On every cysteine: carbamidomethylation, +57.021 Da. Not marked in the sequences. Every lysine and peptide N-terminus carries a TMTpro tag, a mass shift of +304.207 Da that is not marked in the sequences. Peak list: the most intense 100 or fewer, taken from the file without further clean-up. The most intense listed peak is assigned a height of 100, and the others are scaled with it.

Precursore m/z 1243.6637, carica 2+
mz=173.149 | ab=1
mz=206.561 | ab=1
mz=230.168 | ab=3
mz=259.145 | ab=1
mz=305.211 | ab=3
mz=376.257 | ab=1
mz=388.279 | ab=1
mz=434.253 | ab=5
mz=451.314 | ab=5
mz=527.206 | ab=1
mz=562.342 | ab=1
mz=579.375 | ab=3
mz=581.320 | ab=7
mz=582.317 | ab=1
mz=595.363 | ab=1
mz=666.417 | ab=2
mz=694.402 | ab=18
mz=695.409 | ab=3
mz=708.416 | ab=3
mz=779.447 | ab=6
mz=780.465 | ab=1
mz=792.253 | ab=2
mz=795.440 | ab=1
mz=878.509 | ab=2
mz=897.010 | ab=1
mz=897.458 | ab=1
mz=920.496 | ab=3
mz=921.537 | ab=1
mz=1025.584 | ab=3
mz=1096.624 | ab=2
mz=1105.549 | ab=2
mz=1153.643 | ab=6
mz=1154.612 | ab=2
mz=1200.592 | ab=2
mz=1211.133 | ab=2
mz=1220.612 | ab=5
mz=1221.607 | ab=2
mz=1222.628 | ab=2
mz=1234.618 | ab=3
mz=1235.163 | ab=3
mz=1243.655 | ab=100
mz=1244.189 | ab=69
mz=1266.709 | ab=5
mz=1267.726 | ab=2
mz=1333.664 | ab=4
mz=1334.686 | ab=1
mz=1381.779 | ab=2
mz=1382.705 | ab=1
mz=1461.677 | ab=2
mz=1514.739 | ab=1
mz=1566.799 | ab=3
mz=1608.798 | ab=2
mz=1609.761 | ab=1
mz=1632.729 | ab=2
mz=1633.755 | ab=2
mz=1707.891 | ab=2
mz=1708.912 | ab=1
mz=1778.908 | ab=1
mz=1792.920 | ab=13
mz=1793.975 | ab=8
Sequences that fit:
1) EFLPEGQDIGAFVAEQK, 0.99
Modifications: only the fixed ones | Elemental formula: C101[13C]14H178N22[15N]4O34 | Theoretical neutral mass: 2485.3350 Da | Explained intensity: 60% | Bond coverage: 13 of 16 | From protein: Eukaryotic translation initiation factor 4 gamma 1 (EIF4G1, Q04637) | Protein's organism: Homo sapiens
Peaks accounted for: y1 = 451.314; y2 = 579.375; y3 = 708.416; y4 = 779.447; y5 = 878.509; y6 = 1025.584; y7 = 1096.624; y8 = 1153.643; y14 = 1792.920; b1 = 434.253; b2 = 581.320; b3 = 694.402; b5 = 920.496; b8 = 1220.612; b12 = 1608.798; b13 = 1707.891; b14 = 1778.908; y2-NH3 = 562.342; a3 = 666.417; prec-NH3^2 = 1235.163; prec^2 = 1243.655; int(PEGQD) = 527.206; intact tag = 305.211; b3 13C = 695.409; b8 13C = 1221.607

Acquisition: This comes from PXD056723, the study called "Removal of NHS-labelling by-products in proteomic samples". Species in the dataset: Homo sapiens and Bos taurus. Experimental condition: strain: Expi293; material: cell line tryptic peptides; treatment: Tris quench. Digestion of the proteins employed trypsin. MS2 spectra: HCD, acquired on Orbitrap Ascend.